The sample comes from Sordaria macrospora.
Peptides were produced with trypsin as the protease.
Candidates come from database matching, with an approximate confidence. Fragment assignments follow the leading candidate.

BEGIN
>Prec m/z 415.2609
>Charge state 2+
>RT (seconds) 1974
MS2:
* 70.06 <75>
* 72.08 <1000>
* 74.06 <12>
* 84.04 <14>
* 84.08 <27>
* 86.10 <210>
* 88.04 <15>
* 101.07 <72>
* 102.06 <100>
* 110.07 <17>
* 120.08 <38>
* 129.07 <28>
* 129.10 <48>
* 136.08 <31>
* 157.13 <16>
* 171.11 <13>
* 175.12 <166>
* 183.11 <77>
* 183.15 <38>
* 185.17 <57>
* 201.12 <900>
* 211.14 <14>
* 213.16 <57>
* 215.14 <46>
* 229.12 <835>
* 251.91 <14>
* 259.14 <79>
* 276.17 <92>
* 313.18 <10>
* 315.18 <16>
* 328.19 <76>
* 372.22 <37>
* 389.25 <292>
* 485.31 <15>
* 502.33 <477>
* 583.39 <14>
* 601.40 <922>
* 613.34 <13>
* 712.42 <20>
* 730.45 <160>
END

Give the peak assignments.
175.12: y1 +R | 276.17: y2 +T | 389.25: y3 +L | 502.33: y4 +L | 601.40: y5 +V | 730.45: y6 +E | 229.12: b2 +VE | 328.19: b3 +V | 259.14: y2-17 | 372.22: y3-17 | 485.31: y4-17 | 583.39: y5-18 | 201.12: a2 | 185.17: internal VL-28 | 213.16: internal VL | 215.14: internal LT | 72.08: Imm-V | 74.06: Imm-T | 84.04: Imm-E-18 | 86.10: Imm-L/I | 102.06: Imm-E

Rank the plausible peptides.
VEVLLTR [99%]

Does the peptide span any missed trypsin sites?
No.

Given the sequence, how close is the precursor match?
Calculation gives m/z 415.2607, hence an error of +0.4 ppm.

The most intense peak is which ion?
m/z: 72.08 | Ion: Imm-V | Description: the immonium ion of valine